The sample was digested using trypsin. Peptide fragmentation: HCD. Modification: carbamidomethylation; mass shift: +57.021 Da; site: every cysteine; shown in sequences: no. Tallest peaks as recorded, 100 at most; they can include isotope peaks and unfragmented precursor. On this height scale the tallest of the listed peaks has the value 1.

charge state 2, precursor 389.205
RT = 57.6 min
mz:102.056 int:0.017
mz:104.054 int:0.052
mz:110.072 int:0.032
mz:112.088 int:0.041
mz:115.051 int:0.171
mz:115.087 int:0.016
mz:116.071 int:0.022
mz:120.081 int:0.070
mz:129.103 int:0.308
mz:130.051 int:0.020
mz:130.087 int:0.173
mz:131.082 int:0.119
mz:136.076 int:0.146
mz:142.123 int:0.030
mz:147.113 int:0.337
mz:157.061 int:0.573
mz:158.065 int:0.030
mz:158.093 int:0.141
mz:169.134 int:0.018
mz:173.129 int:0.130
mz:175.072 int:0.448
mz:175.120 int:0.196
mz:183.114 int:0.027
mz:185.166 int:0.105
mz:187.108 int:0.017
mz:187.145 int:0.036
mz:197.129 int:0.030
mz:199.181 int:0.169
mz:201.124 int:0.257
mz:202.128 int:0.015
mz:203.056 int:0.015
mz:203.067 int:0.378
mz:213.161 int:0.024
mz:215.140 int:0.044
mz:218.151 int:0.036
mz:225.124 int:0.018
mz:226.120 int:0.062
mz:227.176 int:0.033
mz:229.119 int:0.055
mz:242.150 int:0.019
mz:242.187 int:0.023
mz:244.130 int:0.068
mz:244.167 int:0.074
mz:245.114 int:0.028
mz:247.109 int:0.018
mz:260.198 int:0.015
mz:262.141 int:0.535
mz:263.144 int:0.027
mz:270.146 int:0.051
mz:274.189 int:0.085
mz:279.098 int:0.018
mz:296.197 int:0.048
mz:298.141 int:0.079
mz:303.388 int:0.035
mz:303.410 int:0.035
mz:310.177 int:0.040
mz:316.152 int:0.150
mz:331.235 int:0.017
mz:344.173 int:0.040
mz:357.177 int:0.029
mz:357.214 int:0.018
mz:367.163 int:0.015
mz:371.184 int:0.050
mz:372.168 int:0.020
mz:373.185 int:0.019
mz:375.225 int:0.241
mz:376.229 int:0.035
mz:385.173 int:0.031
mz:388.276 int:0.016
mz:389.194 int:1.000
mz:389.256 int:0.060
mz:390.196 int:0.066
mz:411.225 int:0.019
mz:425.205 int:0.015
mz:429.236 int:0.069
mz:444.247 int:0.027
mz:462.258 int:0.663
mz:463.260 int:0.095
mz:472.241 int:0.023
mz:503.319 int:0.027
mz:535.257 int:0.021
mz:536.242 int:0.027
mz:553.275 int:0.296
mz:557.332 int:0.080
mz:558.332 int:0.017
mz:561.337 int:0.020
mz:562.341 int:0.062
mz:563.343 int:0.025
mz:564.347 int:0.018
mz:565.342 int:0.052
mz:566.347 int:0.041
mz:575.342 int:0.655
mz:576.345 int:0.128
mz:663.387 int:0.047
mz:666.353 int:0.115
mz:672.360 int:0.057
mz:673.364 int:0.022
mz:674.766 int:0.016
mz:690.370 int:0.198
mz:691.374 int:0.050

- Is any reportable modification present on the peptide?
  No, none.

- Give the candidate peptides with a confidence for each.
  SDLSLDK - 0.99

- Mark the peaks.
  147.113 -> y1, 262.141 -> y2, 375.225 -> y3, 462.258 -> y4, 575.342 -> y5, 690.370 -> y6, 203.067 -> b2, 316.152 -> b3, 129.103 -> y1-H2O, 130.087 -> y1-NH3, 244.130 -> y2-H2O, 245.114 -> y2-NH3, 357.214 -> y3-H2O, 444.247 -> y4-H2O, 557.332 -> y5-H2O, 672.360 -> y6-H2O, 298.141 -> b3-H2O, 385.173 -> b4-H2O, 175.072 -> a2, 173.129 -> int(LS-CO), 183.114 -> int(LS-H2O), 201.124 -> int(LS), 229.119 -> int(DL), 429.236 -> int(DLSL), 202.128 -> int(LS) 13C, 263.144 -> y2 13C, 376.229 -> y3 13C, 463.260 -> y4 13C, 558.332 -> y5-H2O 13C, 576.345 -> y5 13C, 673.364 -> y6-H2O 13C, 691.374 -> y6 13C

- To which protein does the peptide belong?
  Large ribosomal subunit protein mL62 (CG6094, A0AQ14), residues 33 to 39 (shared; other genes: 1).

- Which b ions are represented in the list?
  b2 and b3.